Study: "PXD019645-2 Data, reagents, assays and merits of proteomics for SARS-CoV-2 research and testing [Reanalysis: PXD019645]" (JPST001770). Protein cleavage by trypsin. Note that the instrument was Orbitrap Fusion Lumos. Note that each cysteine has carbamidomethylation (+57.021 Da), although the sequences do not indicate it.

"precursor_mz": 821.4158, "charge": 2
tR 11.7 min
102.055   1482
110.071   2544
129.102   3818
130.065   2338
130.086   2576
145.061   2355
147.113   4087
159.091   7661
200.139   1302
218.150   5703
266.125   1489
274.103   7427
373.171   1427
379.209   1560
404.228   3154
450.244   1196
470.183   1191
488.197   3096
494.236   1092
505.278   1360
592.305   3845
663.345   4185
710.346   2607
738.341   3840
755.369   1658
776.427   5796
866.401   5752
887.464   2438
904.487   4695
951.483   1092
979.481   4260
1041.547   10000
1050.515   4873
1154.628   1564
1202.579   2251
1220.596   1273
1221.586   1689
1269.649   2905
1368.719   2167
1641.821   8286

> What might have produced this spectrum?
SGEVDLHQLASTWAK (99%)

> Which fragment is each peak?
mz,ion
102.055,imm. E
110.071,imm. H
129.102,y1-H2O
130.086,y1-NH3
145.061,b2
147.113,y1
159.091,imm. W
200.139,y2-H2O
218.150,y2
266.125,int(HQ)
274.103,b3
373.171,b4
379.209,int(LHQ)
404.228,y3
450.244,int(HQLA)
470.183,b5-H2O
488.197,b5
494.236,int(DLHQ)
505.278,y4
592.305,y5
663.345,y6
710.346,a7
738.341,b7
776.427,y7
866.401,b8
887.464,y8-NH3
904.487,y8
951.483,a9
979.481,b9
1041.547,y9
1050.515,b10
1154.628,y10
1220.596,b12-H2O
1269.649,y11
1368.719,y12
1641.821,parent

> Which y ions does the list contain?
y1, y2, y3, y4, y5, y6, y7, y8, y9, y10, y11 and y12.

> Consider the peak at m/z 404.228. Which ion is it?
m/z: 404.228 | Ion: y3 | Description: the last 3 residues (WAK), charge 1+